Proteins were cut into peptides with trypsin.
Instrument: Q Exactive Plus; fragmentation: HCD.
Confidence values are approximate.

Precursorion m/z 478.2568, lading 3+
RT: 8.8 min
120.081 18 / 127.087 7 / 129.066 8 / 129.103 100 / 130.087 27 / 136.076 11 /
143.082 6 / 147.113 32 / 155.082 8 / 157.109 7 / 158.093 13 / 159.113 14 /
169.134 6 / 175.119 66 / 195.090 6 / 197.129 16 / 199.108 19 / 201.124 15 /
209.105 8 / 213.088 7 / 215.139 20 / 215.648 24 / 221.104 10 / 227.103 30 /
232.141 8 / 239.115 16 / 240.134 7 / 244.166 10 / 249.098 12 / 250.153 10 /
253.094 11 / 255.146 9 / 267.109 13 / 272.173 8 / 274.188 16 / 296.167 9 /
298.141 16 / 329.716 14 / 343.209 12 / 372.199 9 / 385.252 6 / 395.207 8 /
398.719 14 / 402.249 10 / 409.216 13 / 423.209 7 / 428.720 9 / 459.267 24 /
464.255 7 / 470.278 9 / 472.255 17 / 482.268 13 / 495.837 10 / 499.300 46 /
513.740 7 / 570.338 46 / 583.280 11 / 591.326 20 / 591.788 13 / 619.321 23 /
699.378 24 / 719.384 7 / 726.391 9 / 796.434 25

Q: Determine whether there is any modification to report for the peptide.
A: No.

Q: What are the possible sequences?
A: ELKEHPEAPVQR
Probability: 99%
Other candidates: nothing close

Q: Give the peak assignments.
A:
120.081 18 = none / 127.087 7 = none / 129.066 8 = none / 129.103 100 = none / 130.087 27 = none / 136.076 11 = none /
143.082 6 = none / 147.113 32 = none / 155.082 8 = none / 157.109 7 = y1-H2O+ / 158.093 13 = y1-NH3+ / 159.113 14 = none /
169.134 6 = none / 175.119 66 = y1+ / 195.090 6 = none / 197.129 16 = none / 199.108 19 = none / 201.124 15 = none /
209.105 8 = none / 213.088 7 = none / 215.139 20 = a2+ / 215.648 24 = none / 221.104 10 = none / 227.103 30 = none /
232.141 8 = none / 239.115 16 = none / 240.134 7 = none / 244.166 10 = none / 249.098 12 = none / 250.153 10 = y4++ /
253.094 11 = none / 255.146 9 = none / 267.109 13 = none / 272.173 8 = none / 274.188 16 = none / 296.167 9 = none /
298.141 16 = int(PEA) / 329.716 14 = none / 343.209 12 = none / 372.199 9 = none / 385.252 6 = none / 395.207 8 = int(KEH) /
398.719 14 = y7++ / 402.249 10 = y3+ / 409.216 13 = none / 423.209 7 = b7-H2O++ / 428.720 9 = none / 459.267 24 = none /
464.255 7 = none / 470.278 9 = none / 472.255 17 = parent-H2O+++ / 482.268 13 = none / 495.837 10 = none / 499.300 46 = y4+ /
513.740 7 = none / 570.338 46 = y5+ / 583.280 11 = none / 591.326 20 = none / 591.788 13 = none / 619.321 23 = b5-H2O+ /
699.378 24 = y6+ / 719.384 7 = none / 726.391 9 = none / 796.434 25 = y7+

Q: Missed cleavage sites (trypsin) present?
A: 1 (after K3).